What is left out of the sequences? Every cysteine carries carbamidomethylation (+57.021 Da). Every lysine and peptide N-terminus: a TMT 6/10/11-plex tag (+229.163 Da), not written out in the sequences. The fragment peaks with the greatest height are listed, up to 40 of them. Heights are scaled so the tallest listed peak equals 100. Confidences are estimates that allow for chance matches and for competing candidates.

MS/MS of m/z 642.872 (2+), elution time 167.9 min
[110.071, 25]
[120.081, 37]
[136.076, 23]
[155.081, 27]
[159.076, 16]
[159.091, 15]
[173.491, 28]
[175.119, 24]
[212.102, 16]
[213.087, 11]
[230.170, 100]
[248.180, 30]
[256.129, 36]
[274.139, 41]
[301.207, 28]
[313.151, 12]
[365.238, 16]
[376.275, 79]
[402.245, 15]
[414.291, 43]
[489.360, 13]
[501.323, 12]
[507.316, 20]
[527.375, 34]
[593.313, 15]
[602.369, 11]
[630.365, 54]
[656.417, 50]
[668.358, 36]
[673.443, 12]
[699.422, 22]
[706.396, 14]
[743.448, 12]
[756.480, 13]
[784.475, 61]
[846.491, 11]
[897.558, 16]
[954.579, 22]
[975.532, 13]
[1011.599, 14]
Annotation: 274.139: y3, 301.207: b1, 414.291: b2, 527.375: b3, 656.417: b4, 784.475: b5, 897.558: b6, 954.579: b7, 1011.599: b8, 159.076: y2-H2O, 256.129: y3-H2O, 313.151: y4-H2O, 756.480: a5, 212.102: internal GGP, 230.170: tag ion
Peptide call: ALLEQLGGPGT
How sure: firm, 99%
Modifications: only the fixed ones
Formula: C54[13C]4H98N13[15N]O18
Calculated monoisotopic mass: 1283.7288 Da
Intensity explained: 46%
Bonds covered: 8 of 10
Order not shown by the fragments: P9-T11

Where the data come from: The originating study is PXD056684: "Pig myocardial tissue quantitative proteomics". The analysed material came from Sus scrofa domesticus. Sample conditions: strain: Large White; material: myocardial tissue. Digestion enzyme: trypsin. MS instrument: Orbitrap Fusion | fragmentation: HCD.